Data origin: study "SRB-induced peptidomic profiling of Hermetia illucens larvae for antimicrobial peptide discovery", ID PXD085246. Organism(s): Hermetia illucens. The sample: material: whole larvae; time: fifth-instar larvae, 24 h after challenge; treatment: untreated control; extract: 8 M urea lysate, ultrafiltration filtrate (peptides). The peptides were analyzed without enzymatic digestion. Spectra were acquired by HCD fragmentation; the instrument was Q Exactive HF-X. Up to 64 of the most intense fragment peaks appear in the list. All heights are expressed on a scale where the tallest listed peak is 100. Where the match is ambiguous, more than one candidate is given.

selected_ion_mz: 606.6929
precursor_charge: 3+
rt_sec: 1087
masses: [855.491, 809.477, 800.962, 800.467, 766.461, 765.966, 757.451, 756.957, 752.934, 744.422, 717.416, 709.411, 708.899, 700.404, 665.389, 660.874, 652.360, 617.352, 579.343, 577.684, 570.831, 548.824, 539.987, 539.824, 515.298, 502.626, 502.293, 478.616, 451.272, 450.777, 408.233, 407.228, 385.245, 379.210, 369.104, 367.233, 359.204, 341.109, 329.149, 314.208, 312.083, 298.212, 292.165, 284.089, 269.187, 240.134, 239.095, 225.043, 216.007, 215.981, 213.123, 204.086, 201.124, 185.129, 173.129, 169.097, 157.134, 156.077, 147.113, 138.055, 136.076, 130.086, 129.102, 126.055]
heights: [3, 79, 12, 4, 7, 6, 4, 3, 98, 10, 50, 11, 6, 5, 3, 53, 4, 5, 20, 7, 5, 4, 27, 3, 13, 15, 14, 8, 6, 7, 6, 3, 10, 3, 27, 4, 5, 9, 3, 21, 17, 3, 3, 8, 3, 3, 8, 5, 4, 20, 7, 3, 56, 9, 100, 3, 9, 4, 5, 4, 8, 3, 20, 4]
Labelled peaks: Y immonium at 136.076; internal LA-CO at 157.134; a2+ at 173.129; internal LA at 185.129; b2+ at 201.124; internal YK at 292.165; internal LLA at 298.212; b3+ at 314.208; y3+ at 359.204; b4-H2O+ at 367.233; b4+ at 385.245; y7++ at 450.777; y12+++ at 502.293; y12+++ 13C at 502.626; y13+++ at 539.987; y9-NH3++ at 570.831; y14+++ at 577.684; y9++ at 579.343; y10-NH3++ at 652.360; y10++ at 660.874; y11-NH3++ at 708.899; y11++ at 717.416; y12-NH3++ at 744.422; y12++ at 752.934; y13-H2O++ at 800.467; y13-NH3++ at 800.962; y13++ at 809.477
What it could be:
1. SLLALYKEKKERPRS [confident]
Modified residues: none
Elemental formula: C81H140N24O23
Calculated monoisotopic mass: 1817.0523 Da
Mass error: +2.5 ppm
Intensity explained: 72%
Bonds covered: 8 of 14
From protein: Small ribosomal subunit protein uS12 (HERILL_LOCUS11111, A0A7R8UWN8)
Residues: 129-143
Taxon: Hermetia illucens
Observed mass: 1817.057 Da